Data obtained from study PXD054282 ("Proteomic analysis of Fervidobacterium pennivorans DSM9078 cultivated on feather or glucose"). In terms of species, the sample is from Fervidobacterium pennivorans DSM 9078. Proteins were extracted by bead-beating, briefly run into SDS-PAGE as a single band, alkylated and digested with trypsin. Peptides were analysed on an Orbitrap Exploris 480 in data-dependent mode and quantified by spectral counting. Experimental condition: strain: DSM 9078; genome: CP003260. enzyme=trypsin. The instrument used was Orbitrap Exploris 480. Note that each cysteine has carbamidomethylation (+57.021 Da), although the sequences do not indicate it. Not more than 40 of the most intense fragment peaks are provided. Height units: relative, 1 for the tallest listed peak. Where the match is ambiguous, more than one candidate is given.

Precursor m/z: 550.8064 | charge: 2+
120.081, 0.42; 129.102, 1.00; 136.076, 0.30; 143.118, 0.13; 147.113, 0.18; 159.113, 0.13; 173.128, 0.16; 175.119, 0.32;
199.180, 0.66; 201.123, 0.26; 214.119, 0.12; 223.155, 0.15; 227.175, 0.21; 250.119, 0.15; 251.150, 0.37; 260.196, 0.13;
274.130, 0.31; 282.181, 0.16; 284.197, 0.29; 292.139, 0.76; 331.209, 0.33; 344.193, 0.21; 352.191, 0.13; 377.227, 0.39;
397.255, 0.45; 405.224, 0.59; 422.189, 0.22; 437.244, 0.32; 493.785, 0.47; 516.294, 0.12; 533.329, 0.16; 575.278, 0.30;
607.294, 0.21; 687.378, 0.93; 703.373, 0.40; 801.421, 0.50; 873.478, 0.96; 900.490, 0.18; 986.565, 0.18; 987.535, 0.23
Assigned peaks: 175.119 = y1 +R | 687.378 = y6 | 344.193 = y6++ | 801.421 = y7 +N | 900.490 = y8 +V | 201.123 = b2 +LS | 282.181 = b3-H2O | 173.128 = a2
Shortlist:
* LSVNPSNTLR - 0.99
Theoretical neutral mass: 1099.5986 Da; Precursor error: -0.3 ppm; Intensity explained: 20%; Backbone bonds with an ion: 4 of 9; Species: Fervidobacterium pennivorans; Measured neutral mass: 1099.598 Da; Residues whose order the peaks leave open: L1-S2, P5-L9